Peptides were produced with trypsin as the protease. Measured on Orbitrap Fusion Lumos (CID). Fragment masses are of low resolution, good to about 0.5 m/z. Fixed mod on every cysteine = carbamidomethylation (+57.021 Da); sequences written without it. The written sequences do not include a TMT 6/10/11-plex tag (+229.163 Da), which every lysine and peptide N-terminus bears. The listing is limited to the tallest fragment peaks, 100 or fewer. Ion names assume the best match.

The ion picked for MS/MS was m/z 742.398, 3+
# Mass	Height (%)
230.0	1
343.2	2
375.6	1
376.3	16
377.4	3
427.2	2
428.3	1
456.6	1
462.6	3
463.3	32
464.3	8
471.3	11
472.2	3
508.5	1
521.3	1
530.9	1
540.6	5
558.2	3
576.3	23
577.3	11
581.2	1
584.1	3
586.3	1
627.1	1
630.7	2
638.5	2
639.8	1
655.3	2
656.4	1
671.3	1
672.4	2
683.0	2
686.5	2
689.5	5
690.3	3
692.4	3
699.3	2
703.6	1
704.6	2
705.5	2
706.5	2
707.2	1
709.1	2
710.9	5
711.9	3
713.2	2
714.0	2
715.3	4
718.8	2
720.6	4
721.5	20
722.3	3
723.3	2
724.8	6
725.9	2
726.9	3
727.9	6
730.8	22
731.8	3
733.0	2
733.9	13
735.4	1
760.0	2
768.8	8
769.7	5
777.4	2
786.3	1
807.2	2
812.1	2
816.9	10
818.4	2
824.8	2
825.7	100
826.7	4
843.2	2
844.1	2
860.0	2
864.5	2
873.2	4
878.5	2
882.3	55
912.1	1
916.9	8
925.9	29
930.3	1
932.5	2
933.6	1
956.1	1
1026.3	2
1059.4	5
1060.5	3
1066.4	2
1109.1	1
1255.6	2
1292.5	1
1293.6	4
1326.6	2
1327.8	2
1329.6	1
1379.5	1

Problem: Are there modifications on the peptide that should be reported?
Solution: Modified: yes (oxidation on M10).

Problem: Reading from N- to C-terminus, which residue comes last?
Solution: K = lysine.

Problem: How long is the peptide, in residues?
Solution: Its length is 16 residues.

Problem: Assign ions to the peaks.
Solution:
y1 +K 376.3
y2 +S 463.3
y3 +L 576.3
y4 +L 689.5
b1 +L 343.2
b2 +Q 471.3
b8 1059.4
b10 +SM(+15.99) 1293.6
b12(2+) +DQ 768.8
b13(2+) +L 825.7
b14(2+) +L 882.3
b15(2+) +S 925.9
b12-H2O(2+) 760.0
y1 iso1 377.4
y2 iso1 464.3
b2 iso1 472.2
y3 iso1 577.3
b8 iso1 1060.5

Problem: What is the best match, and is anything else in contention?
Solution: {"LQPSSTSESM(+15.99)DQLLSK": 0.99}